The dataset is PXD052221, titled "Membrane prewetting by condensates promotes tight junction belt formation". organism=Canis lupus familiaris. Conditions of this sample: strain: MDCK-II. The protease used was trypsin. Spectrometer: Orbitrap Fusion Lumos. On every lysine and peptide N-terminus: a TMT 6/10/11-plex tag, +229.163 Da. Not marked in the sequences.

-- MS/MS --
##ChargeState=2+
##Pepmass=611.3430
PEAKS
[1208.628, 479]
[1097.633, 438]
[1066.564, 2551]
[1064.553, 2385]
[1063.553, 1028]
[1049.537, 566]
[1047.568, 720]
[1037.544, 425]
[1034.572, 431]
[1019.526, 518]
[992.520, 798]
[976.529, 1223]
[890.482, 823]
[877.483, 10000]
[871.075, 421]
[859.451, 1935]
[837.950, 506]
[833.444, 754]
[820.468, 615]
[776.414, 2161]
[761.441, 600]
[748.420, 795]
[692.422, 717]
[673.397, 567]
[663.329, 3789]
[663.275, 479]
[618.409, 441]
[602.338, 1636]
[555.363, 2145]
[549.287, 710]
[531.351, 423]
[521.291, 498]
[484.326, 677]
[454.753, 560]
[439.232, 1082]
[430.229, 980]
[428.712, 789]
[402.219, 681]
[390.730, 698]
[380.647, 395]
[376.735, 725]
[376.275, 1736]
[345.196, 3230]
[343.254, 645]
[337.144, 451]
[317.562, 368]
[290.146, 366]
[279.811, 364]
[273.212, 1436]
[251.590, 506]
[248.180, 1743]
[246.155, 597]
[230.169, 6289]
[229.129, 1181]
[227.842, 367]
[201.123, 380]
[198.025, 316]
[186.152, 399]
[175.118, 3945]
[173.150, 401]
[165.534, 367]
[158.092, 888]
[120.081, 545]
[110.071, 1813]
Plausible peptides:
1) DGFGGLTVAR: 0.99
Modifications: only the fixed ones
Molecular formula: C51[13C]4H89N14[15N]O16
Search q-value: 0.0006
What each peak is: y1 = 175.118 | y2 = 246.155 | y7 = 673.397 | y8 = 820.468 | y9 = 877.483 | b1 = 345.196 | b2 = 402.219 | b3 = 549.287 | b5 = 663.329 | b6 = 776.414 | b8 = 976.529 | b9 = 1047.568 | y1-NH3 = 158.092 | y2-NH3 = 229.129 | b7-H2O = 859.451 | a3 = 521.291 | a6 = 748.420 | precursor-H2O²⁺ = 602.338 | internal TV = 201.123 | F immonium = 120.081 | whole tag = 230.169